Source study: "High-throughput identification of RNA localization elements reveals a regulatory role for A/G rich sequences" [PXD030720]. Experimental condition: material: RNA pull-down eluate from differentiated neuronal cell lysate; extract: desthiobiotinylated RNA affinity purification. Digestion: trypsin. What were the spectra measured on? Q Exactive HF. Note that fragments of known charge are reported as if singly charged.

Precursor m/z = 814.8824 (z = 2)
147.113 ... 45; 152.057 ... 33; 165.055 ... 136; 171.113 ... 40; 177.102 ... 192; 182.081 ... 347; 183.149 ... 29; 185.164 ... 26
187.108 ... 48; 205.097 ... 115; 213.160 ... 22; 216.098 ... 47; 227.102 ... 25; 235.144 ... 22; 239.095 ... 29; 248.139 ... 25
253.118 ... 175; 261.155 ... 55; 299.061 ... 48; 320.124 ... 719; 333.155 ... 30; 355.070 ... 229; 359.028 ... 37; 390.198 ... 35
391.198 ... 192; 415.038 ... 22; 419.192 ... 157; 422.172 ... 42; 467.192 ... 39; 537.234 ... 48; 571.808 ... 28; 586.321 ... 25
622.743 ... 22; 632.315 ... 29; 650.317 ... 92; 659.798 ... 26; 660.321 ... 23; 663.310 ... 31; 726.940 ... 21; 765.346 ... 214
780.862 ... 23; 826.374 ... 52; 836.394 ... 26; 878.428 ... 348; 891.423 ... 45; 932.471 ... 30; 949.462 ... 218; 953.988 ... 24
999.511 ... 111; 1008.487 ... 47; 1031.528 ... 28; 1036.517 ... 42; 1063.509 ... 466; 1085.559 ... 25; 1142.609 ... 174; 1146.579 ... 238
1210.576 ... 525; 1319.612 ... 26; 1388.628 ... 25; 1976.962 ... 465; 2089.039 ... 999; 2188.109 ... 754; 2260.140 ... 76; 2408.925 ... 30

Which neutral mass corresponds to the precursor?
In daltons, 1627.750, from (m/z − 1.00728) × 2.

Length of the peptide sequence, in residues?
14 residues.

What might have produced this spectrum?
GFDVFNALDLM(+15.99)ENK, almost certain

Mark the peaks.
  147.113 y1
  177.102 a2
  205.097 b2
  261.155 y2
  320.124 b3
  333.155 int. FNA
  390.198 y3
  391.198 a4
  419.192 b4
  537.234 y4
  586.321 y5-CH4SO
  650.317 y5
  765.346 y6
  878.428 y7
  949.462 y8
  999.511 y9-CH4SO
  1063.509 y9
  1146.579 y10-CH4SO
  1210.576 y10

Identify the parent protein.
Glycylpeptide N-tetradecanoyltransferase 1 (Nmt1, O70310), residues 446 to 459 (not unique: other genes encoding it, 1).

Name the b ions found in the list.
b2, b3 and b4.